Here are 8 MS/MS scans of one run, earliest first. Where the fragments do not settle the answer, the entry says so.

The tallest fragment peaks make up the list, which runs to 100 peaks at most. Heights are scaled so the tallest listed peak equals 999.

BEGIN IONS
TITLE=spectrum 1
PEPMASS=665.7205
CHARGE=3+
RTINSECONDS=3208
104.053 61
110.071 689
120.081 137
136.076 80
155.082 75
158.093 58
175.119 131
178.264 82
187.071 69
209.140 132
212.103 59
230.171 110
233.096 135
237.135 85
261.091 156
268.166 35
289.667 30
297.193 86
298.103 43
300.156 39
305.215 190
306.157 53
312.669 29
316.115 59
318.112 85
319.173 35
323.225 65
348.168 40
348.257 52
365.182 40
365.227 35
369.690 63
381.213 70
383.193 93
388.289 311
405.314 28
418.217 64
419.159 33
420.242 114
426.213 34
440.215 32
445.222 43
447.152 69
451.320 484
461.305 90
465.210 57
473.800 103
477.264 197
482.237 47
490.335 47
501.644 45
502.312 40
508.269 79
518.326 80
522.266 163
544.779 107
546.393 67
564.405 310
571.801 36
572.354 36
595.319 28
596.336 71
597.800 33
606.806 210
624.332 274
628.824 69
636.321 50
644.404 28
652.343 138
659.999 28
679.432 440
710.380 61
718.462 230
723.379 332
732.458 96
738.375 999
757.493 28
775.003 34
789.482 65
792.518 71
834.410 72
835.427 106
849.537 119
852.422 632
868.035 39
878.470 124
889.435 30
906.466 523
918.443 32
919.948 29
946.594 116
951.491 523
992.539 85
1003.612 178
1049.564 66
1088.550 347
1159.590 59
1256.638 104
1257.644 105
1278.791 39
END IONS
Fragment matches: y1 451.32 | y2 564.41 | y3 679.43 | y4 792.52 | y5 849.54 | y6 946.59 | y6²⁺ 473.80 | y7 1003.61 | y7²⁺ 502.31 | y8²⁺ 718.46 | y9²⁺ 775.00 | y11²⁺ 868.04 | b2 261.09 | b3 318.11 | b4 447.15 | b6 992.54 | b7 1049.56 | y2-H2O 546.39 | a2 233.10 | a4 419.16 | int. GPG 212.10 | int. PGI 268.17 | int. EGE-H2O 298.10 | int. GEL 300.16 | int. EGE 316.12 | int. PGID 383.19 | int. K(+304.21)GPG 644.40 | int. GELK(+304.21) 732.46 | immonium M 104.05 | tag ion 305.22
Sequence: MEGELK(+304.21)GPGIDIK(+304.21)
Chance of being right: 0.99
Calculated mass: 1994.1367 Da; Bond coverage: 11 of 12; Source protein: AHNAK nucleoprotein (Ahnak, E9Q616)

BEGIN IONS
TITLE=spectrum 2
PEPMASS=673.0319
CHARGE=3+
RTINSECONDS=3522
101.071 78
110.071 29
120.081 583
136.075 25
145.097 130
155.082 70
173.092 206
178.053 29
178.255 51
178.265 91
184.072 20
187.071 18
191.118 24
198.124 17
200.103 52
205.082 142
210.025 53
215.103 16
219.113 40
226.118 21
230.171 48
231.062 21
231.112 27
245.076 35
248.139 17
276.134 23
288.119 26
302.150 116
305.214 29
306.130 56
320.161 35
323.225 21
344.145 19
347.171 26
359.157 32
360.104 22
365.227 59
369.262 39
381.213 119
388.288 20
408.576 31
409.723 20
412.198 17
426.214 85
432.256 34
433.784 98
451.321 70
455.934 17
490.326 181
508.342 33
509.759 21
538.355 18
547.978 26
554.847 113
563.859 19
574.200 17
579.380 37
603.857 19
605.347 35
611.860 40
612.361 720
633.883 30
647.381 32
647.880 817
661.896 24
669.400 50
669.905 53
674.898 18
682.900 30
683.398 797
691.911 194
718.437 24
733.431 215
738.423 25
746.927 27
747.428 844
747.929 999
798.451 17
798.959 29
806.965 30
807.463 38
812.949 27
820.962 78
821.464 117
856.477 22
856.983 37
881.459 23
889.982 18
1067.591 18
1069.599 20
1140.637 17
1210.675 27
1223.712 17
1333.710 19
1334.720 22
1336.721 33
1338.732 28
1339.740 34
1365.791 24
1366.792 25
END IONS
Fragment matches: y2 205.08 | y3 306.13 | b1²⁺ 369.26 | b2²⁺ 433.78 | b3²⁺ 490.33 | b4²⁺ 554.85 | b5 1223.71 | b5²⁺ 612.36 | b6²⁺ 647.88 | b7 1365.79 | b7²⁺ 683.40 | b8²⁺ 747.43 | b9²⁺ 820.96 | b10²⁺ 856.48 | y2-H2O 187.07 | y3-H2O 288.12 | y4-H2O 359.16 | b8-H2O²⁺ 738.42 | int. AT-CO 145.10 | int. AT-H2O 155.08 | int. AT 173.09 | int. FA-CO 191.12 | int. AQ 200.10 | int. FA 219.11 | int. ED 245.08 | int. QF-CO 248.14 | int. QF 276.13 | int. FAT-H2O 302.15 | int. FAT 320.16 | int. AQF 347.17 | immonium Q 101.07 | immonium F 120.08 | tag ion 305.21 | b8²⁺ M+1 747.93 | b9²⁺ M+1 821.46 | b10²⁺ M+1 856.98 | b7 M+1 1366.79
Sequence: (+304.21)-K(+304.21)EIEDAAQFATAD
Chance of being right: 0.99
Calculated mass: 2016.0661 Da; Bond coverage: 11 of 12; Source protein: Pyruvate dehydrogenase E1 component subunit alpha, somatic form, mitochondrial (Pdha1, P35486)

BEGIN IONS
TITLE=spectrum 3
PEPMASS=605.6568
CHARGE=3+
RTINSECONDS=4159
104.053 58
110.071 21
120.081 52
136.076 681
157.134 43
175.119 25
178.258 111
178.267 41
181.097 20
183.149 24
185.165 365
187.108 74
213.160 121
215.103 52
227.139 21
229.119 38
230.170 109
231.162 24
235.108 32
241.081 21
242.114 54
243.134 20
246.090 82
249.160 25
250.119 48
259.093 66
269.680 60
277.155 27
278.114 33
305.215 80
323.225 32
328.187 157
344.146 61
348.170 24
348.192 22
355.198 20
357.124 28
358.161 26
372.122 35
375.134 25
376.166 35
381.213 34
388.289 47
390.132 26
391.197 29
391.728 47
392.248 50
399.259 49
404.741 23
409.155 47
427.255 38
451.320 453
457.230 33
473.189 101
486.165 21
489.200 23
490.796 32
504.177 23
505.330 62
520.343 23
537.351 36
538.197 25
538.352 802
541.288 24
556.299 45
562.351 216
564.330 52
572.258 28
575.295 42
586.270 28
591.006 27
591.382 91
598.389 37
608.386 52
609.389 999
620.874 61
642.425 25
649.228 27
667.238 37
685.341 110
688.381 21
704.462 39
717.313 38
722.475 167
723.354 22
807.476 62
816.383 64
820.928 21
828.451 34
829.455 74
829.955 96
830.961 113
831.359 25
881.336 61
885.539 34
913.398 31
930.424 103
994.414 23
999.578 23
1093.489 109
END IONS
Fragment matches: y1 451.32 | y2 538.35 | y2²⁺ 269.68 | y3 609.39 | y4 722.48 | y5 885.54 | y6 999.58 | b2 213.16 | b3 328.19 | b4 427.26 | b5 556.30 | b6 685.34 | b7 816.38 | b8 930.42 | b9 1093.49 | y2-H2O 520.34 | y3-H2O 591.38 | y4-H2O 704.46 | b8-NH3 913.40 | a2 185.17 | a4 399.26 | int. VD-CO 187.11 | int. VD 215.10 | int. VE 229.12 | int. EE-H2O 241.08 | int. MN 246.09 | int. YL-CO 249.16 | int. NY-CO 250.12 | int. EE 259.09 | int. YL 277.16 | int. NY 278.11 | int. DVE 344.15 | int. YLA 348.19 | int. EMN-H2O 357.12 | int. VEE 358.16 | int. EEM-H2O 372.12 | int. EMN 375.13 | int. EEM 390.13 | int. NYL 391.20 | int. MNY 409.16 | int. DVEE 473.19 | int. VEEM 489.20 | int. EEMN 504.18 | int. EMNY 538.20 | immonium M 104.05 | immonium Y 136.08 | tag ion 305.22
Sequence: LVDVEEMNYLASK(+304.21)
Chance of being right: 0.99
Calculated mass: 1813.9456 Da; Bond coverage: 11 of 12; Source protein: Long-chain-fatty-acid--CoA ligase 1 (Acsl1, P41216)

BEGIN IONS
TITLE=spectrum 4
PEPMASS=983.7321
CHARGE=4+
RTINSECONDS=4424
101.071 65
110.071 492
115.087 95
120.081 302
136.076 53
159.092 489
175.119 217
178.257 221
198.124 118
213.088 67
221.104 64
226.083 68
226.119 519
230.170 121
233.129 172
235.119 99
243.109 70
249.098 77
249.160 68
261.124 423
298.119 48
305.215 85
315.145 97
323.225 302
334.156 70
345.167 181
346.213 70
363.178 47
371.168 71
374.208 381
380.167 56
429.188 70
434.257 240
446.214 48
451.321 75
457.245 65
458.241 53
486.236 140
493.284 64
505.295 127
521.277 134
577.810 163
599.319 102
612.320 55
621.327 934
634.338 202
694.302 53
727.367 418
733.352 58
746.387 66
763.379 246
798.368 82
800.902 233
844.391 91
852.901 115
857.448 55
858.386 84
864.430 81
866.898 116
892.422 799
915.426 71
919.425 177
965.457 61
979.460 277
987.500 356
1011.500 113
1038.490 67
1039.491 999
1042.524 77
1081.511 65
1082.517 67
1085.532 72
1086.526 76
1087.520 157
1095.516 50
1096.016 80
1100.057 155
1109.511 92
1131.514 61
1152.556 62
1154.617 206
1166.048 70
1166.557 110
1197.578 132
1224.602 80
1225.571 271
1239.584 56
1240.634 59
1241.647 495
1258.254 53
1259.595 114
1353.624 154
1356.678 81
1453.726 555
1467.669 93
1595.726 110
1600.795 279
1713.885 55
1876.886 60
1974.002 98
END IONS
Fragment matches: no ion series assigned
Sequence: none found

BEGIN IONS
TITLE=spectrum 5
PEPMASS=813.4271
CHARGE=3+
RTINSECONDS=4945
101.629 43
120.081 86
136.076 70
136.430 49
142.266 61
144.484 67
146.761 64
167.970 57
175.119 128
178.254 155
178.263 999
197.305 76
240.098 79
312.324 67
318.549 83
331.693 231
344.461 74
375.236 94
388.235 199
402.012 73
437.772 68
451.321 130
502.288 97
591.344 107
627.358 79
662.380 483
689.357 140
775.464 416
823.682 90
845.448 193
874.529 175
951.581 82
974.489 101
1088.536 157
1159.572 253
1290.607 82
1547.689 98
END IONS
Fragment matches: y1 175.12 | y3 375.24 | y6 689.36 | y8 845.45 | y9 974.49 | y10 1088.54 | y11 1159.57 | b3 591.34 | b4 662.38 | b5 775.46 | b6 874.53
Sequence: (+304.21)-SAQALVEQM(+15.99)ANEGVNAESIR via the M+1 peak
Chance of being right: 0.90
Calculated mass: 2436.2239 Da; Bond coverage: 11 of 19; Source protein: Dystrophin (Dmd, P11531)

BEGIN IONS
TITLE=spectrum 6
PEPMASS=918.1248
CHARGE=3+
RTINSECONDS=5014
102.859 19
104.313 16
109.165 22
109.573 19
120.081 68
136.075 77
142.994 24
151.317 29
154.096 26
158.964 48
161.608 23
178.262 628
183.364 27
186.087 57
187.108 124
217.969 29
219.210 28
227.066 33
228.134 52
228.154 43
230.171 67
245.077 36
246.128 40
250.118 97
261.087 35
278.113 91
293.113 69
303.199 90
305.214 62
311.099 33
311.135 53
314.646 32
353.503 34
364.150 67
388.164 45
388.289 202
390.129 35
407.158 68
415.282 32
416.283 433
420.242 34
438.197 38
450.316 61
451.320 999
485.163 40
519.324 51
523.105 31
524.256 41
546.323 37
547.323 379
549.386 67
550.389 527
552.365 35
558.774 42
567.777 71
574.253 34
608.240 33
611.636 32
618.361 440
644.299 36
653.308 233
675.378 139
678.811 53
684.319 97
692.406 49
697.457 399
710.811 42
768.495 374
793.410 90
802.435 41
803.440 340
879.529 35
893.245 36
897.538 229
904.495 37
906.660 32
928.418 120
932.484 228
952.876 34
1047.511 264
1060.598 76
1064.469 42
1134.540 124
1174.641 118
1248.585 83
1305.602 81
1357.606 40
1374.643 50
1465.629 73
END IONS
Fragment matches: no ion series assigned
Sequence: no peptide assigned

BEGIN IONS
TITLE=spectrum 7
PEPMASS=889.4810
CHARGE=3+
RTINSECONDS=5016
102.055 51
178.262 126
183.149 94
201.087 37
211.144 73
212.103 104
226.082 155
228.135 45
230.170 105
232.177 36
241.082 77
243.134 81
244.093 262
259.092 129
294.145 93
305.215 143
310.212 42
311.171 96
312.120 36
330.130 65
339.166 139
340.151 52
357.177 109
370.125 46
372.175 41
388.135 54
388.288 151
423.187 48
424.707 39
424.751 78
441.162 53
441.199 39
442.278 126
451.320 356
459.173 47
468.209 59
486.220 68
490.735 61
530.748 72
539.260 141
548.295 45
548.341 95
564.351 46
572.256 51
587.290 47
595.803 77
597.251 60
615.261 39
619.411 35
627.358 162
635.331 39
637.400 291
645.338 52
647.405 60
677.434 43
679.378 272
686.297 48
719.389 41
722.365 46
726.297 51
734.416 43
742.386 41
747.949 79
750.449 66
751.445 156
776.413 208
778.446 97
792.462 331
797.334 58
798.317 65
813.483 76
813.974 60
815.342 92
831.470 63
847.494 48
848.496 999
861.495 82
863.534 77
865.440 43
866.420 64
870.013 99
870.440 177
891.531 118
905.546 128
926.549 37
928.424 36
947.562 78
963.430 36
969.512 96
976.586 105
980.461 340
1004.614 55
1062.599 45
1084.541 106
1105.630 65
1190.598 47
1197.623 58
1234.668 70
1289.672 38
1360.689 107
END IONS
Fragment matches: y1 451.32 | y2 637.40 | y3 751.45 | y4 848.50 | y4²⁺ 424.75 | y5 947.56 | y6 1062.60 | y7²⁺ 747.95 | y9²⁺ 870.01 | y10²⁺ 926.55 | b2 244.09 | b3 357.18 | b4 486.22 | b5 615.26 | b7 815.34 | b8 928.42 | y3-NH3 734.42 | y4-NH3 831.47 | y9-NH3²⁺ 861.50 | b2-H2O 226.08 | b3-H2O 339.17 | b3-NH3 340.15 | b4-H2O 468.21 | b5-H2O 597.25 | b6-H2O 726.30 | b7-H2O 797.33 | b7-NH3 798.32 | a1 102.06 | int. VPN 311.17 | int. EEA-H2O 312.12 | int. EEA 330.13 | int. EEE-H2O 370.13 | int. LEE 372.18 | int. EEE 388.14 | int. EEEA 459.17 | int. K(+304.21)DV 647.41 | int. IMK(+304.21) 677.43 | int. MK(+304.21)D 679.38 | int. MK(+304.21)DV 778.45 | int. IMK(+304.21)D 792.46 | tag ion 305.22
Sequence: ENLEEEAIIMK(+304.21)DVPNWK(+304.21)
Chance of being right: 0.99
Calculated mass: 2665.4282 Da; Bond coverage: 13 of 16; Source protein: NADH dehydrogenase [ubiquinone] 1 alpha subcomplex subunit 13 (Ndufa13, Q9ERS2)

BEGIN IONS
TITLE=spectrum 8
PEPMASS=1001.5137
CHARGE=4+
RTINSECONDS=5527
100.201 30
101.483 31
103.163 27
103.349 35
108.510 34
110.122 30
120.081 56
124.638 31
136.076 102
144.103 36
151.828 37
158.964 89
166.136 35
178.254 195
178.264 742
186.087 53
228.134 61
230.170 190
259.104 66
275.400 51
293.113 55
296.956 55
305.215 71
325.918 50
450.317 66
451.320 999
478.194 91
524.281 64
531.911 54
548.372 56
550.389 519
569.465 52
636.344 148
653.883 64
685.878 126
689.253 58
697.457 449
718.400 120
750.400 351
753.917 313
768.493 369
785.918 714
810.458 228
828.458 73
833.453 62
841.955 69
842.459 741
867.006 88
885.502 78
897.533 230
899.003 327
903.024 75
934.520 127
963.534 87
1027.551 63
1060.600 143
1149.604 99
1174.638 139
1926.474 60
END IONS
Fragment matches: y1 451.32 | y2 550.39 | y3 697.46 | y4 768.49 | y5 897.53 | y6 1060.60 | y7 1174.64 | b5²⁺ 636.34 | b6²⁺ 685.88 | b7²⁺ 750.40 | b8²⁺ 785.92 | b9²⁺ 842.46 | b10²⁺ 899.00 | b11²⁺ 934.52 | b9-H2O²⁺ 833.45 | int. GQ 186.09 | int. IN 228.13 | int. SNG 259.10 | int. YE 293.11 | int. NYEA 478.19 | immonium F 120.08 | immonium Y 136.08 | tag ion 305.22
Sequence: (+304.21)-M(+15.99)K(+304.21)EEEVEALLAGQEDSNGC(+57.02)INYEAFVK(+304.21) via the M+1 peak
Chance of being right: 0.50
Alternatives: (+304.21)-M(+15.99)K(+304.21)EEEVEALLAGQEDSN(+0.98)GC(+57.02)INYEAFVK(+304.21) (prob. 0.30); (+304.21)-M(+15.99)K(+304.21)EEEVEALLAGQ(+0.98)EDSNGC(+57.02)INYEAFVK(+304.21) (prob. 0.15)
Source protein: Myosin light chain 1/3, skeletal muscle isoform (Myl1, P05977)

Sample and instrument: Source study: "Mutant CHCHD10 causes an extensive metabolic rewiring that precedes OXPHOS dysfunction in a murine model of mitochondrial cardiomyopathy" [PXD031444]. Species of origin: Mus musculus. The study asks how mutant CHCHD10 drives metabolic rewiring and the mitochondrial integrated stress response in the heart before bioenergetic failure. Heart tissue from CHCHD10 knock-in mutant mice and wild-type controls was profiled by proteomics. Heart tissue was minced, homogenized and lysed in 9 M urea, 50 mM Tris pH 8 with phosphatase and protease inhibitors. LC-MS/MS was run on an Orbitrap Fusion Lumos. Recorded for this sample: material: heart. Peptides were generated by digestion with trypsin. Tandem mass spectra were obtained on Orbitrap Fusion Lumos by means of HCD fragmentation.